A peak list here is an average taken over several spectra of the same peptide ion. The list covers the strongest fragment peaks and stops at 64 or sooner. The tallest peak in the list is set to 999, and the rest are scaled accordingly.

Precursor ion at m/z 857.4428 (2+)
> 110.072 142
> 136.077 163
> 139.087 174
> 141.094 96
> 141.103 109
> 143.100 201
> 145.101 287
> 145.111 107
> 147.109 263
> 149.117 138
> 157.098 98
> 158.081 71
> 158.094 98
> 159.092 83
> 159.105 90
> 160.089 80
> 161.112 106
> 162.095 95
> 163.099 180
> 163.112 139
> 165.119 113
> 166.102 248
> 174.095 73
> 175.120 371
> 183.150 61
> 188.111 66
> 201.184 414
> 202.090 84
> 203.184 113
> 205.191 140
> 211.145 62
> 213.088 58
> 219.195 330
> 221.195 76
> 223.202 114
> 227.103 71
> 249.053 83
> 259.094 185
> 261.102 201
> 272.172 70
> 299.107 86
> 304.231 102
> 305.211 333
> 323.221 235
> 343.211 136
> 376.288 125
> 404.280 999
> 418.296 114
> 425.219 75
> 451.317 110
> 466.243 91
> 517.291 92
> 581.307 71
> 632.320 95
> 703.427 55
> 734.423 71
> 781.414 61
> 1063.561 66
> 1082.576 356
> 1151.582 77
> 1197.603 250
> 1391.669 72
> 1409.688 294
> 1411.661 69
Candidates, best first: {"[iTRAQ8plex]-PDN[Deamidated]GMLSLGVSYR": 0.99}
Elemental formula: C67[13C]7H120N19[15N]O24S | Bond coverage: 6 of 12
Labelled peaks: [(136.077, "imm. Y"), (158.094, "y1-NH3"), (175.120, "y1"), (305.211, "cleaved tag"), (425.219, "y3"), (517.291, "b2"), (581.307, "y5"), (632.320, "b3"), (781.414, "y7"), (1082.576, "y10"), (1197.603, "y11")]

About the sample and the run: The sample originates from Escherichia coli. The spectra were recorded with HCD fragmentation.